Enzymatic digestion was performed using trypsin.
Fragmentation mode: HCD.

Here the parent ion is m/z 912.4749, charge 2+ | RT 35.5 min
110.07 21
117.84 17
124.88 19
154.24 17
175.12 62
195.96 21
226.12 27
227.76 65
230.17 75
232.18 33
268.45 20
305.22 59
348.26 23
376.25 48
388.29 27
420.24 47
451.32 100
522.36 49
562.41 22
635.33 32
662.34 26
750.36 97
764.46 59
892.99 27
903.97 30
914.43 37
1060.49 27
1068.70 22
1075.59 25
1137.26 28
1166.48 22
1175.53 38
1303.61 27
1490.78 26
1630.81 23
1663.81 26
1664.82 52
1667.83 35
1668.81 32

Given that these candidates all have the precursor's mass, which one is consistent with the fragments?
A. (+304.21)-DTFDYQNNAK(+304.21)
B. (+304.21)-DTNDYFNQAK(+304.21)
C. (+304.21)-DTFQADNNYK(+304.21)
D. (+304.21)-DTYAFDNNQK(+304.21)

B fits best. Count the b and y ions that match: 3 for A, 7 for B, 2 for C and 2 for D.

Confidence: 99%
Fragment annotation: y1 (451.32) | y2 (522.36) | y4 (764.46) | b1 (420.24) | b3 (635.33) | b4 (750.36) | b6 (1060.49) | precursor-NH3++ (903.97) | whole tag (305.22)